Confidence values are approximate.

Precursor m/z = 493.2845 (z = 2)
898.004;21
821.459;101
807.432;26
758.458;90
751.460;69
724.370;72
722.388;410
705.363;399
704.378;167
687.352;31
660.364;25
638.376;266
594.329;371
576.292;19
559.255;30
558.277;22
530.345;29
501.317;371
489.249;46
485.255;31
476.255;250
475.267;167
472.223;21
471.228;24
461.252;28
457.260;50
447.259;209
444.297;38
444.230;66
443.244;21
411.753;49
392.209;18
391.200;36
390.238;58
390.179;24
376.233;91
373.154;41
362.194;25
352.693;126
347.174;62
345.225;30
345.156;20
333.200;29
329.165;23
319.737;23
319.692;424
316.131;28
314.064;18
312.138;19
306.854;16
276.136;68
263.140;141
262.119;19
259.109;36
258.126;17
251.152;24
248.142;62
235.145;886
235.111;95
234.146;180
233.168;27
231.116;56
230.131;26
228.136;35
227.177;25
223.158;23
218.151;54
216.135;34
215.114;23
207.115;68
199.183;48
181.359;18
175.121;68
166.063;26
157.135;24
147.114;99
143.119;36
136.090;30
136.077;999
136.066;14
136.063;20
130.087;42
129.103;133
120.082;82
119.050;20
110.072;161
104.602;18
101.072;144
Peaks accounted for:
| m/z | ion |
|---|---|
| 175.121 | y1 |
| 345.225 | y3 |
| 444.297 | y4 |
| 501.317 | y5 |
| 638.376 | y6 |
| 319.692 | y6²⁺ |
| 751.460 | y7 |
| 376.233 | y7²⁺ |
| 411.753 | y8²⁺ |
| 235.111 | b2 |
| 485.255 | b4 |
| 215.114 | y2-NH3 |
| 207.115 | a2 |
| 457.260 | a4 |
| 110.072 | immonium H |
| 136.077 | immonium Y |
First choice: YAIHGVLGR - firm, 99%
Mods: none; Mass error: +4.0 ppm; Explained intensity: 33%; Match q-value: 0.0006; Order taken from the database: L7-G8
Likely co-fragmented peptide: YVQFGGVSK [z=2] - y1 147.114, y2 234.146, b2 263.140, y4 390.238, b3 391.200, y5 447.259, y6 594.329, y7 722.388, y8 821.459

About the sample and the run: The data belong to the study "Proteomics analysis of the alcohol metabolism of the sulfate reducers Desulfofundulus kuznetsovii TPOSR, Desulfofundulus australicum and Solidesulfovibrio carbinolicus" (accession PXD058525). Conditions of this sample: material: cells; genotype: wild type; treatment: electron donor: ethanol; dose: 20 mM; medium: sulfate basal medium with cobalt and vitamin B12; time: mid-exponential phase. Protease: trypsin. Instrument used: Orbitrap Exploris 480. Fragmentation used: HCD.